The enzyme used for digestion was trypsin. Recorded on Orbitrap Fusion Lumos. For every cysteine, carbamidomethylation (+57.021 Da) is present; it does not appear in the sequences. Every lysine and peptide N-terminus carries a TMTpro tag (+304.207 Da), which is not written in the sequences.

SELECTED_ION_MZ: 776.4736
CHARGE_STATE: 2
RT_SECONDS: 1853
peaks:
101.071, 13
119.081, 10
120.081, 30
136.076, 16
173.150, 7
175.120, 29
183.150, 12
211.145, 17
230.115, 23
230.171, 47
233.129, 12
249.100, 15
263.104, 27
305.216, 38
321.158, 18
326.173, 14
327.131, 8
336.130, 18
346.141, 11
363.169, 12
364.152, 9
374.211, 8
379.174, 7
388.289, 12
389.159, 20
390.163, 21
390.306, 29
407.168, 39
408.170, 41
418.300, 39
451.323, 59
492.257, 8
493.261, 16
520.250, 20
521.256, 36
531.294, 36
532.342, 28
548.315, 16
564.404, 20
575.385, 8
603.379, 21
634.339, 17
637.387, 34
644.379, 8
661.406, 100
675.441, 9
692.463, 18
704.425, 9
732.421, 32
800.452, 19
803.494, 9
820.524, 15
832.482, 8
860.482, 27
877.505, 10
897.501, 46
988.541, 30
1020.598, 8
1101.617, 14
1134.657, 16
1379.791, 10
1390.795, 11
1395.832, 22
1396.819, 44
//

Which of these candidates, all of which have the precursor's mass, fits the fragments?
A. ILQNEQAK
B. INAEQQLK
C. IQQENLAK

B fits best.

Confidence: very high
Peak assignments: 101.071 is Imm-Q, 305.216 is whole tag, 390.306 is a1, 418.300 is b1, 451.323 is y1, 532.342 is b2, 564.404 is y2, 575.385 is a3, 603.379 is b3, 675.441 is y3-NH3, 692.463 is y3, 704.425 is a4, 732.421 is b4, 803.494 is y4-NH3, 820.524 is y4, 832.482 is a5, 860.482 is b5, 988.541 is b6, 1020.598 is y6, 1101.617 is b7, 1134.657 is y7